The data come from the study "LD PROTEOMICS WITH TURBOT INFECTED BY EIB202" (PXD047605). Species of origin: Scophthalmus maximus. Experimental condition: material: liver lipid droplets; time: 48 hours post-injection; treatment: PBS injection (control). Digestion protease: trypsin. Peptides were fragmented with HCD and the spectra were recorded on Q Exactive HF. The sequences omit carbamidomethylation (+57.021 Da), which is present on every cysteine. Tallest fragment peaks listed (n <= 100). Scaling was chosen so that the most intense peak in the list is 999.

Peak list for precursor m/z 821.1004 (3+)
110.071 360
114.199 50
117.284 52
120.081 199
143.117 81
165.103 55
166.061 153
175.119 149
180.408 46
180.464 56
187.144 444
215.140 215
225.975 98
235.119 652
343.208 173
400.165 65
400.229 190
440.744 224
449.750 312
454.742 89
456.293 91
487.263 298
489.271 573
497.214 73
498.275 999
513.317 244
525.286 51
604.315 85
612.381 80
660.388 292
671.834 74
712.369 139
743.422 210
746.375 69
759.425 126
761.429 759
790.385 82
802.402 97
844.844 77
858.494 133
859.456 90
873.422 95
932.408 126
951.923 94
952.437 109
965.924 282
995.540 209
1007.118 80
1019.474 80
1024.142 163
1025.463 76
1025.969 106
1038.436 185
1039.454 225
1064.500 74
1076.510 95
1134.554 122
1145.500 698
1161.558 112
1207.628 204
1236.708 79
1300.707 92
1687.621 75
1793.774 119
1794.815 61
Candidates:
* RGSSVPQFTNSPTMIVM(+15.99)VGLPAR (85%)
* RGSSVPQFTNSPTM(+15.99)IVMVGLPAR (5%)
Too few site-determining ions to place the modification firmly.
PTMs: oxidation on M17 | Chemical formula: C106H177N31O32S2 | Theoretical neutral mass: 2460.2617 Da | Precursor mass error: +7.2 ppm | Precursor neutral mass: 2460.279 Da
Marked peaks (best match): b5 (487.263), y5 (513.317), immonium F (120.081), y3 (343.208), y1 (175.119), b7 (712.369), y8 (858.494), y7 (759.425), b11 (1161.558), b15++ (802.402), y12 (1300.707), y4 (456.293), b8 (859.456), y6 (612.381), y12-CH4SO (1236.708), b13-NH3++ (671.834)
Probably mixed in: TLFQLCHYAVSNDEDHFPDPHTFIPQR (4+, m/z 821.89): b2 (215.140), y3 (400.229), y6 (761.429), y8 (995.540), y10 (1207.628), b15 (1793.774)